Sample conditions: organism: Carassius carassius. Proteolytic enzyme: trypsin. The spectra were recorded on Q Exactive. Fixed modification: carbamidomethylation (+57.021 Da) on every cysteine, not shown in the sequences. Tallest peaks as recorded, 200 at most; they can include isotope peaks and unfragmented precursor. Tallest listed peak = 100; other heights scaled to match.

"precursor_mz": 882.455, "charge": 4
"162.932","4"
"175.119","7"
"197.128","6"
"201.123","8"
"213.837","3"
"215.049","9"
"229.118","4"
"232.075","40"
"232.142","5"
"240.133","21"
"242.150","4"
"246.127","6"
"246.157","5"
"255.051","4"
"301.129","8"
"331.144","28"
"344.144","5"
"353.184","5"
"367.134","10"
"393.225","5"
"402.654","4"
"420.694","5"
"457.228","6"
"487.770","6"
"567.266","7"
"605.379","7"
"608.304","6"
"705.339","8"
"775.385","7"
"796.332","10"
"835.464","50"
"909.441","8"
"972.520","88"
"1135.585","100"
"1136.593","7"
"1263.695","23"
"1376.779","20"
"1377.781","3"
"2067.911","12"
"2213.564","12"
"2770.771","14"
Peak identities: 175.119 -> y1, 246.157 -> y2, 393.225 -> y3, 605.379 -> y5, 835.464 -> y7, 972.520 -> y8, 1135.585 -> y9, 1263.695 -> y10, 1376.779 -> y11, 232.075 -> b2, 331.144 -> b3, 567.266 -> b5, 796.332 -> b8, 909.441 -> b9, 201.123 -> int DL-CO, 229.118 -> int DL, 242.150 -> int QL, 301.129 -> int YH, 344.144 -> int LDD, 367.134 -> int HGGD, 457.228 -> int LDDI, 1136.593 -> y9 iso1, 1377.781 -> y11 iso1
First choice: ACVVHGGDLKDLTAEQLDDILKYHTEIVFAR 0.90
Calculated mass: 3525.7926 Da
Intensity explained: 76%
Bonds covered: 14 of 30
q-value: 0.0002
Precursor neutral mass: 3525.791 Da